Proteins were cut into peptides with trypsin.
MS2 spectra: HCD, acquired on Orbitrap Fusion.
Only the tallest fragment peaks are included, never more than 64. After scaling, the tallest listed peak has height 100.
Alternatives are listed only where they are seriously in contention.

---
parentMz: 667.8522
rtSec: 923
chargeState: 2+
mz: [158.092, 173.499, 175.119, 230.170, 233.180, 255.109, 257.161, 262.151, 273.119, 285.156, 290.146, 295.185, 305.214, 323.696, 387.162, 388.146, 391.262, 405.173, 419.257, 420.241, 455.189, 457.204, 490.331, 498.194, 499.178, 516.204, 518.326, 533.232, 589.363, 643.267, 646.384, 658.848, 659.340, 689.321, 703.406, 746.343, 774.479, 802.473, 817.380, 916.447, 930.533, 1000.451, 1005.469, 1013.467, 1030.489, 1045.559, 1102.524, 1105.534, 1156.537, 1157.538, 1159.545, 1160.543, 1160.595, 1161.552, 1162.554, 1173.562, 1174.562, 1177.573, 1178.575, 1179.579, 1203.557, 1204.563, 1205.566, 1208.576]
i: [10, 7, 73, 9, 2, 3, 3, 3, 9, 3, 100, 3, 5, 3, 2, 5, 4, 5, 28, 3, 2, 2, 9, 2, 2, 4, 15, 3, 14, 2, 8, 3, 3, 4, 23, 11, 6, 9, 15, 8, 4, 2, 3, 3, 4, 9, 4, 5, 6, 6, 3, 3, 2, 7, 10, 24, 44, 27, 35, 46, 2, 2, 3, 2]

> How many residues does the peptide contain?
The peptide is 10 residues long.

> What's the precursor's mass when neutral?
1333.690 Da [(m/z − 1.00728) × 2].

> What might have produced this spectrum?
1. [TMTpro]-NVAGGVQDDR (99%)

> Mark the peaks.
290.15 (y2) | 175.12 (y1) | 419.26 (b1) | 703.41 (b5) | 518.33 (b2) | 817.38 (y8) | 589.36 (b3) | 746.34 (y7) | 158.09 (y1-NH3) | 802.47 (b6) | 490.33 (a2) | 273.12 (y2-NH3) | 1045.56 (b8) | 646.38 (b4) | 916.45 (y9) | 774.48 (a6) | 405.17 (y3) | 388.15 (y3-NH3) | 305.21 (cleaved tag) | 516.20 (y4-NH3) | 689.32 (y6) | 391.26 (a1) | 930.53 (b7) | 285.16 (internal GVQ) | 658.85 (p-H2O++) | 533.23 (y4) | 659.34 (p-NH3++) | 1160.60 (b9) | 387.16 (y3-H2O)